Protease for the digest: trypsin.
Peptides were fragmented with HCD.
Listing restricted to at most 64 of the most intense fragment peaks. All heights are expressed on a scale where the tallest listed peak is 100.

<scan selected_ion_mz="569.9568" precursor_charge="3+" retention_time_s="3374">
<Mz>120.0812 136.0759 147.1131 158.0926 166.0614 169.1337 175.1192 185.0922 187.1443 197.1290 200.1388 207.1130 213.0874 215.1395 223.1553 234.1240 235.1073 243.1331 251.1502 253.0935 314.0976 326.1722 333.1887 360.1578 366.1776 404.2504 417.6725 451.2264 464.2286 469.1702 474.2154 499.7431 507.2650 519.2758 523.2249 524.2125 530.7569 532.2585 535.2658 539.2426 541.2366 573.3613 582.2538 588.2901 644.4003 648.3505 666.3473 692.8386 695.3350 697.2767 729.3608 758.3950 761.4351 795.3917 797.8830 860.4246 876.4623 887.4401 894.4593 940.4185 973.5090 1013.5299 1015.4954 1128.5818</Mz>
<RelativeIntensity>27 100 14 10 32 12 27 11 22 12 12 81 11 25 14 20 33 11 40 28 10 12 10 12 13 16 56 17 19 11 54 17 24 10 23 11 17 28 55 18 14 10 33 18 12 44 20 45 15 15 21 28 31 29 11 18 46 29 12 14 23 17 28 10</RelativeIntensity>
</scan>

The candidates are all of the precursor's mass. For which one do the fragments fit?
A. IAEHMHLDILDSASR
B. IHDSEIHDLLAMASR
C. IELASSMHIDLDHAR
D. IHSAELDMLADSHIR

B
Matched b and y fragment ions: 6 for A, 17 for B, 3 for C and 5 for D.

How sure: 99%
Identified fragments: 175.1192 -> y1; 333.1887 -> y3; 464.2286 -> y4; 535.2658 -> y5; 648.3505 -> y6; 761.4351 -> y7; 876.4623 -> y8; 1013.5299 -> y9; 507.2650 -> y9++; 729.3608 -> y13++; 797.8830 -> y14++; 532.2585 -> y14+++; 251.1502 -> b2; 366.1776 -> b3; 582.2538 -> b5; 695.3350 -> b6; 474.2154 -> b8++; 530.7569 -> b9++; 158.0926 -> y1-NH3; 223.1553 -> a2; 469.1702 -> HDSE internal
Likely also present: AYELTLQEGLHFER [z=3] - 235.1073 -> b2; 588.2901 -> y4; 758.3950 -> y6; 887.4401 -> y7; 1015.4954 -> y8; 1128.5818 -> y9